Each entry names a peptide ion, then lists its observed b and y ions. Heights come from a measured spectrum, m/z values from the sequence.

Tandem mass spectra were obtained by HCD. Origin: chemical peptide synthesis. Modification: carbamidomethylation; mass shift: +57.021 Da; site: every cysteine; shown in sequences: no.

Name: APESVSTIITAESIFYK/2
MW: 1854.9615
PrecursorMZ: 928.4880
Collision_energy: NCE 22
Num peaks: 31
147.113 8 y1
169.097 11 b2
298.140 21 b3
310.176 15 y2
385.172 17 b4
457.245 29 y3
484.240 50 b5
570.329 7 y4
571.272 18 b6
657.361 16 y5
672.320 13 b7
785.404 35 b8
786.403 28 y6
844.443 2 y15++
857.440 25 y7
892.969 22 y16++
898.488 23 b9
958.488 60 y8
999.536 9 b10
1070.573 3 b11
1071.572 100 y9
1184.656 30 y10
1199.615 5 b12
1285.704 24 y11
1372.736 80 y12
1399.731 2 b14
1471.804 9 y13
1546.800 3 b15
1558.836 12 y14
1687.879 6 y15
1709.863 1 b16

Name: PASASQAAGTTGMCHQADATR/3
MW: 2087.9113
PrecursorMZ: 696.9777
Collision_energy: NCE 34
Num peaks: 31
169.097 100 b2
175.119 34 y1
256.129 84 b3
276.167 9 y2
327.166 37 b4
347.204 87 y3
414.198 16 b5
462.231 24 y4
533.268 56 y5
573.743 30 y10++
613.294 11 b7
624.266 42 y11++
661.326 77 y6
674.790 21 y12++
703.301 89 y13++
738.820 69 y14++
774.338 90 y15++
798.385 57 y7
838.367 13 y16++
881.883 77 y17++
917.402 27 y18++
958.416 55 y8
960.918 44 y19++
996.437 16 y20++
1089.456 18 y9
1146.478 50 y10
1247.526 41 y11
1348.573 12 y12
1405.595 32 y13
1476.632 34 y14
1547.669 12 y15

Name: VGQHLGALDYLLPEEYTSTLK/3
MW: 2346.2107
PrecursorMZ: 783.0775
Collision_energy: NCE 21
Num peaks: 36
147.113 1 y1
260.197 1 y2
285.156 1 b3
361.245 1 y3
422.215 1 b4
446.238 2 b9++
448.277 2 y4
527.769 26 b10++
534.266 100 y9++
549.324 2 y5
584.311 54 b11++
590.808 18 y10++
592.320 2 b6
640.854 25 b12++
647.350 1 y11++
663.357 1 b7
689.380 1 b13++
712.388 3 y6
728.882 1 y12++
753.901 1 b14++
776.441 2 b8
818.422 1 b15++
841.430 3 y7
878.456 1 y15++
891.468 4 b9
899.954 1 b16++
950.478 1 b17++
970.473 2 y8
993.994 1 b18++
1054.532 9 b10
1067.526 67 y9
1167.616 15 b11
1180.610 6 y10
1280.700 14 b12
1293.694 1 y11
1456.757 1 y12

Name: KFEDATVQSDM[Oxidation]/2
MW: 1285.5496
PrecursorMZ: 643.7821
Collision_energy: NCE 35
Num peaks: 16
166.053 100 y1
276.171 3 b2
281.080 40 y2
368.112 27 y3
405.213 9 b3
460.230 1 b8++
496.171 8 y4
520.240 10 b4
591.277 10 b5
595.239 2 y5
692.325 16 b6
696.287 1 y6
791.393 18 b7
919.452 8 b8
1006.484 1 b9
1121.511 6 b10

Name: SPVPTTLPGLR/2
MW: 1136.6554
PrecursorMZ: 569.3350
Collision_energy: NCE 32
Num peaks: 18
175.119 2 y1
185.092 31 b2
284.160 14 b3
345.224 1 y3
379.232 1 y7++
381.213 1 b4
427.758 25 y8++
442.277 12 y4
477.293 2 y9++
525.819 1 y10++
555.361 3 y5
656.409 12 y6
696.393 1 b7
757.457 11 y7
854.509 100 y8
953.578 7 y9
963.551 1 b10
1050.631 1 y10

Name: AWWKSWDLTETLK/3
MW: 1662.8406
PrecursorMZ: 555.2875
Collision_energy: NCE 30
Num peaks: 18
147.113 11 y1
258.124 54 b2
260.197 9 y2
296.171 2 y5++
361.245 17 y3
444.203 4 b3
480.722 2 b7++
490.287 13 y4
537.264 4 b8++
591.335 53 y5
610.830 43 y10++
703.869 98 y11++
796.909 13 y12++
819.446 26 y7
960.436 15 b7
1005.525 21 y8
1092.557 100 y9
1220.652 9 y10

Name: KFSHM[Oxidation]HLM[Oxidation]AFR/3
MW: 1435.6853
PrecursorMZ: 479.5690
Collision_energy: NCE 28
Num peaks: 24
175.119 18 y1
250.634 1 b4++
276.171 14 b2
322.187 5 y2
324.152 6 b5++
327.176 19 y5++
363.203 3 b3
392.682 21 b6++
393.224 17 y3
395.705 20 y6++
449.224 42 b7++
469.223 28 y7++
500.262 12 b4
522.741 6 b8++
537.752 32 y8++
540.260 40 y4
558.260 3 b9++
581.268 100 y9++
647.297 5 b5
653.344 19 y5
654.802 100 y10++
784.356 5 b6
790.403 12 y6
937.438 4 y7

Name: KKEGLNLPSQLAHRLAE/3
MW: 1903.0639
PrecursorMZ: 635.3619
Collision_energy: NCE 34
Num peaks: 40
129.102 99 b2++
148.060 23 y1
219.098 6 y2
257.197 17 b2
348.693 14 y6++
386.240 6 b3
392.240 8 b7++
405.235 9 y7++
440.766 8 b8++
443.261 3 b4
469.264 6 y8++
484.282 8 b9++
488.283 34 y4
512.780 7 y9++
548.311 13 b10++
556.345 9 b5
561.307 70 y10++
604.854 5 b11++
617.849 8 y11++
625.342 66 y5
640.372 3 b12++
670.388 21 b6
674.870 4 y12++
696.379 100 y6
731.412 3 y13++
759.923 7 y14++
783.472 41 b7
786.952 2 b14++
809.463 56 y7
824.444 13 y15++
879.013 2 b16++
888.492 16 y16++
937.521 14 y8
967.557 6 b9
1024.553 27 y9
1095.616 8 b10
1121.606 57 y10
1234.690 3 y11
1279.737 1 b12
1348.733 2 y12

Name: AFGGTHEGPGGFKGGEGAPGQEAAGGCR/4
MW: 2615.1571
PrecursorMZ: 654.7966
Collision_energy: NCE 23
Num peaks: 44
175.119 1 y1
219.113 2 b2
260.618 3 y5++
276.134 1 b3
296.137 4 y6++
335.150 1 y2
360.658 2 y7++
392.171 7 y3
424.688 2 y8++
449.193 41 y4
484.715 1 b11++
501.725 31 y10++
520.230 37 y5
537.243 1 y11++
538.915 1 b18+++
571.262 2 b6
571.266 2 b19+++
590.273 2 b20+++
591.267 27 y6
622.296 1 b13++
632.959 5 b21+++
650.807 8 b14++
675.973 32 b22+++
699.652 9 b23+++
700.305 7 b7
720.309 17 y7
723.331 2 b24+++
742.338 1 b25+++
743.839 1 b16++
757.326 2 b8
761.346 1 b26+++
772.350 4 b17++
800.024 2 y26+++
807.868 100 b18++
848.368 1 y8
856.395 1 b19++
884.906 10 b20++
905.389 3 y9
911.401 1 b10
948.935 12 b21++
1002.442 1 y10
1013.456 7 b22++
1048.975 2 b23++
1115.490 2 b12

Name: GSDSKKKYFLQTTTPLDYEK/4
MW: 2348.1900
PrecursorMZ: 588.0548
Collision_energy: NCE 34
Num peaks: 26
145.061 12 b2
147.113 41 y1
260.088 4 b3
276.155 14 y2
347.120 6 b4
366.206 7 b7++
382.695 86 y6++
428.231 2 b11+++
433.219 5 y7++
439.219 29 y3
447.738 6 b8++
521.272 5 b9++
554.246 53 y4
577.814 16 b10++
603.310 6 b6
641.843 23 b11++
667.330 34 y5
692.367 18 b12++
697.377 6 y17+++
731.405 5 b7
742.891 12 b13++
764.383 100 y6
793.415 10 b14++
865.430 15 y7
894.468 3 b8
1154.620 3 b10

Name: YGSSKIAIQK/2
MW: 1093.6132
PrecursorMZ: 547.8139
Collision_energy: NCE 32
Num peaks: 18
147.113 100 y1
221.092 42 b2
262.129 3 b5++
275.171 20 y2
308.124 15 b3
394.255 10 y7++
437.771 21 y8++
459.293 18 y4
466.282 47 y9++
523.251 12 b5
572.377 20 y5
636.335 20 b6
700.472 7 y6
707.372 28 b7
820.456 36 b8
874.536 14 y8
931.557 22 y9
948.515 13 b9